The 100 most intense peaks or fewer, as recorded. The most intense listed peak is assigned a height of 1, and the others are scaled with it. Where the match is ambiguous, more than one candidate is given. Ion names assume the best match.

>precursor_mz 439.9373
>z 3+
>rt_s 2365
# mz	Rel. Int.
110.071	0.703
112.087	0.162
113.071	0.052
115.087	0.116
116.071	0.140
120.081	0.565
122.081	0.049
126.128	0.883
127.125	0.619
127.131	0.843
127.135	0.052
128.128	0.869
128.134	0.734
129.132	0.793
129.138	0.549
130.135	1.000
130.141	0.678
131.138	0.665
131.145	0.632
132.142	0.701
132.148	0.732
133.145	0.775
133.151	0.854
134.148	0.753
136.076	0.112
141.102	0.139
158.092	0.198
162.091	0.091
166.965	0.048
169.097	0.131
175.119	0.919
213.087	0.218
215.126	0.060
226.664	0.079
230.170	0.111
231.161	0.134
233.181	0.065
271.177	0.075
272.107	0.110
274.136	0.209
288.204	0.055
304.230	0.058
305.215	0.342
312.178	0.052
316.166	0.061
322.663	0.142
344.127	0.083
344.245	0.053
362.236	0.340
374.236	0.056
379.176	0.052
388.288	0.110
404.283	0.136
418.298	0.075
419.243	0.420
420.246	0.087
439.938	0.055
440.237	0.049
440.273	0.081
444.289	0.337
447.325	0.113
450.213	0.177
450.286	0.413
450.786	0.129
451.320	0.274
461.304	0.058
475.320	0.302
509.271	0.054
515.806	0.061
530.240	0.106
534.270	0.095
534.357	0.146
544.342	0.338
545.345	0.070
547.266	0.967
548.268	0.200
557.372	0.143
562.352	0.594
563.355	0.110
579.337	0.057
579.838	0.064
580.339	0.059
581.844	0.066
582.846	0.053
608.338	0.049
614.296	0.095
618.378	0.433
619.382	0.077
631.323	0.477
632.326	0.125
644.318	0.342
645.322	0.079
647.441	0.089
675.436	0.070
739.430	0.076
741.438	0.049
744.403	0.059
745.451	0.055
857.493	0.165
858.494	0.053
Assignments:
y1+: 175.119
y2+: 288.204
y3+: 419.243
y4+: 534.270
y5+: 631.323
y5++: 316.166
y6+: 744.403
y7+: 857.493
b1++: 231.161
b3++: 344.245
b5++: 450.286
b6++: 515.806
y1-NH3+: 158.092
y2-NH3+: 271.177
y5-NH3+: 614.296
b2-NH3+: 557.372
precursor+++: 439.938
PDM internal: 344.127
imm(R-NH3): 112.087
tag ion: 305.215
tag reporter: 126.128
tag reporter: 127.125
tag reporter: 127.131
tag reporter: 127.135
tag reporter: 128.128
tag reporter: 128.134
tag reporter: 129.132
tag reporter: 129.138
tag reporter: 130.135
tag reporter: 130.141
tag reporter: 131.138
tag reporter: 131.145
tag reporter: 132.142
tag reporter: 132.148
tag reporter: 133.145
tag reporter: 133.151
tag reporter: 134.148
y3+ M+1: 420.246
precursor+++ M+1: 440.273
b5++ M+1: 450.786
y5+ M+1: 632.326
y7+ M+1: 858.494
Rank 1: [TMTpro]-RLLPDMLR
Match probability: 99%
Molecular formula: C52[13C]7H105N15[15N]2O14S
Calculated mass: 1316.7923 Da
Share of listed intensity explained: 64%
Observed mass: 1316.790 Da

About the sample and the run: Material from Homo sapiens was analysed. Experimental condition: strain: LNCaP; material: nuclear lysate. Protease: trypsin. Spectra from Orbitrap Exploris 480, fragmentation method HCD.